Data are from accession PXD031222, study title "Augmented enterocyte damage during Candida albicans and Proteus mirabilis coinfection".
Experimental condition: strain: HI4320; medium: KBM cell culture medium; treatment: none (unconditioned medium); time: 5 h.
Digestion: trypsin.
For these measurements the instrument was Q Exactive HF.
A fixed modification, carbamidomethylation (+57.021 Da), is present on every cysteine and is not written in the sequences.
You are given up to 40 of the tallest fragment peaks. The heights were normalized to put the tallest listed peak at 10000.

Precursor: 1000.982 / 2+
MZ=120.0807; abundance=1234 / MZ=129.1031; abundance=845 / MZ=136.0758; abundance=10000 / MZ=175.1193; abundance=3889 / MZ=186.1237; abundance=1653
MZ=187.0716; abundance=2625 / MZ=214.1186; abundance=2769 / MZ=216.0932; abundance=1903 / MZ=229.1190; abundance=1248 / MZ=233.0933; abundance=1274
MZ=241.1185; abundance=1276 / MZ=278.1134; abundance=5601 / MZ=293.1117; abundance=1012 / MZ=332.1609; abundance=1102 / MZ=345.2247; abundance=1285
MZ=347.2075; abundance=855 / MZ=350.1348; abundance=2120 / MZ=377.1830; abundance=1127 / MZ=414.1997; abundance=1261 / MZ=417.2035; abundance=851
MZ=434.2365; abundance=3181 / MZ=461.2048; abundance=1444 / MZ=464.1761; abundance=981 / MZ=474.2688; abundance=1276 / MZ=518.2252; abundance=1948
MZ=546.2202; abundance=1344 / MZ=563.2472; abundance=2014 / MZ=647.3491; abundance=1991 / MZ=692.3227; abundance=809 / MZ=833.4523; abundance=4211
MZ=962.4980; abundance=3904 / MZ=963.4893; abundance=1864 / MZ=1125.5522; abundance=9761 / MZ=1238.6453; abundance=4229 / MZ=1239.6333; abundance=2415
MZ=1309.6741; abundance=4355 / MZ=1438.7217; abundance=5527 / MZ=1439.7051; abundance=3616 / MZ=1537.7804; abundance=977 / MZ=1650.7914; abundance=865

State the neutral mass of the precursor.
Applying (m/z − 1.00728) × 2 yields 1999.949 Da.

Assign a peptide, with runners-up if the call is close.
#1 GEYNVEAIYESVNVSTAR (99%)

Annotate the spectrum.
immonium Y: 136.0758
y1: 175.1193
int NV-28: 186.1237
b2: 187.0716
int NV: 214.1186
int VE: 229.1190
int YN: 278.1134
int EY: 293.1117
y3: 347.2075
b3: 350.1348
int YNV: 377.1830
int NVEA: 414.1997
y4-17: 417.2035
y4: 434.2365
b4: 464.1761
b5-17: 546.2202
b5: 563.2472
y6: 647.3491
y8: 833.4523
y9: 962.4980
y10: 1125.5522
y11: 1238.6453
y12: 1309.6741
y13: 1438.7217
y14: 1537.7804

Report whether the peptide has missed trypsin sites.
Zero missed sites.

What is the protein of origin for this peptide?
Peptide chain release factor 3 (prfC, B4EWB0, Proteus mirabilis), residues 455 to 472.

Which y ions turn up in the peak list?
y1, y3, y4, y6, y8, y9, y10, y11, y12, y13 and y14.